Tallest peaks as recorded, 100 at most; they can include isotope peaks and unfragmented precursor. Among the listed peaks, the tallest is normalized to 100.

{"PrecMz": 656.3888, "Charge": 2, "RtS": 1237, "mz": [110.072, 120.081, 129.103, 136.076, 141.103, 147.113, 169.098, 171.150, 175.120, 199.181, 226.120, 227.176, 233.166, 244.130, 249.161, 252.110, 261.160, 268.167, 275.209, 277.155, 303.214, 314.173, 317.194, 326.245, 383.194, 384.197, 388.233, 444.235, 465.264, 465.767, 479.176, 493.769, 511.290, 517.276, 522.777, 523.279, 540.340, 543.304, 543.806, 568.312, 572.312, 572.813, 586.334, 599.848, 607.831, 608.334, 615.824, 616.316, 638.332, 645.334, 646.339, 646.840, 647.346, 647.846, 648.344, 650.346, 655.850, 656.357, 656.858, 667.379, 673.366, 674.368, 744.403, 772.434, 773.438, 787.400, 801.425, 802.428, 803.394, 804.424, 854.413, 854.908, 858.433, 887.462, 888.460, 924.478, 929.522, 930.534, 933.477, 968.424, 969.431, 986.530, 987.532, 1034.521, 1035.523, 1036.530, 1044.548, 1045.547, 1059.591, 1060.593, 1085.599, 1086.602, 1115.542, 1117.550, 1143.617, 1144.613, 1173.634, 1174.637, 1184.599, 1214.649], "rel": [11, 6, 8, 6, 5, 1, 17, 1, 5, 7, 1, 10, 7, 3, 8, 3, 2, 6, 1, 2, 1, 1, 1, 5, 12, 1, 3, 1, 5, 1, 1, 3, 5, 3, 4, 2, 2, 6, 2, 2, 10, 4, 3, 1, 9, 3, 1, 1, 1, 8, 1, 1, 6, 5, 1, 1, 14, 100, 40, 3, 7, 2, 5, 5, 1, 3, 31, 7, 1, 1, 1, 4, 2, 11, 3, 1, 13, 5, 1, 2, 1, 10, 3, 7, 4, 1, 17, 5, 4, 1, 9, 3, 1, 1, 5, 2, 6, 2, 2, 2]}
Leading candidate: LIVVDVSGPEKR (near certain)
Monoisotopic mass: 1310.7558 Da
Mass error: +5.5 ppm
Share of listed intensity explained: 18%
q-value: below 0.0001
Protein match: Peptide deformylase (def, Q725Q8)
Residues: 57-68
Species: Nitratidesulfovibrio vulgaris
Measured neutral mass: 1310.763 Da
Residues the ladder does not order: G8-E10
Fragment assignments:
y1: 175.120
a2: 199.181
int VSG-H2O: 226.120
b2: 227.176
int VSG: 244.130
y2: 303.214
int VVD: 314.173
b3: 326.245
y8++: 444.235
y9++: 493.769
b5: 540.340
y10++: 543.304
y10++ 13C: 543.806
y5: 586.334
y11++: 599.848
y6: 673.366
y6 13C: 674.368
y7: 772.434
y7 13C: 773.438
y8: 887.462
y8 13C: 888.460
y9: 986.530
y9 13C: 987.532
y10: 1085.599
y10 13C: 1086.602

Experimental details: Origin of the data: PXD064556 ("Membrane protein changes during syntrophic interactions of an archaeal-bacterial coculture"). Species in the dataset: Nitratidesulfovibrio vulgaris str. Hildenborough and Methanococcus maripaludis S2. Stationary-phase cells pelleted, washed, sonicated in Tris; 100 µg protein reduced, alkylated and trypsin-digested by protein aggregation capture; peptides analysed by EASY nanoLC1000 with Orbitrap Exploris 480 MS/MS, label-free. Sample conditions: material: whole cells; medium: CCMA medium, anaerobic, 37 °C; time: stationary phase. Digestion was done with trypsin. The fragmentation method was HCD, and the measurements were made on Orbitrap Exploris 480.